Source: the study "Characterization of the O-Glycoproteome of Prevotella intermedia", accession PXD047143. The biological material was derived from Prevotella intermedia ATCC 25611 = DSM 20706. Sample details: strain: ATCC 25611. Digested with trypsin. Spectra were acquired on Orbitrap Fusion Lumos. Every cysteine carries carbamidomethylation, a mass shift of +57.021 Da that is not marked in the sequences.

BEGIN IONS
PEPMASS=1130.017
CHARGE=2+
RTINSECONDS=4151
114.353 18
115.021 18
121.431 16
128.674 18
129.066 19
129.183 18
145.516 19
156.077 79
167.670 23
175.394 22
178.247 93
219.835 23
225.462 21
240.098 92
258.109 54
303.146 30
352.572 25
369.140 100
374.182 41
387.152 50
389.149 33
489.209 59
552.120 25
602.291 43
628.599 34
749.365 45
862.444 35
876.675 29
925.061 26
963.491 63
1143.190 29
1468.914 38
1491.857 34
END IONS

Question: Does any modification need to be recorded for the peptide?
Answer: The answer is no.

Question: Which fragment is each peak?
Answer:
156.077 y1
303.146 y2
374.182 y3
489.209 y4
602.291 y5
749.365 y6
862.444 y7
963.491 y8
258.109 b2
387.152 b3
240.098 b2-H2O
369.140 b3-H2O
389.149 int. QEM

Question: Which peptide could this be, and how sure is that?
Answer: EQEMTSQSDFITLFIDAFH (very strong)

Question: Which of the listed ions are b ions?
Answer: b2 and b3.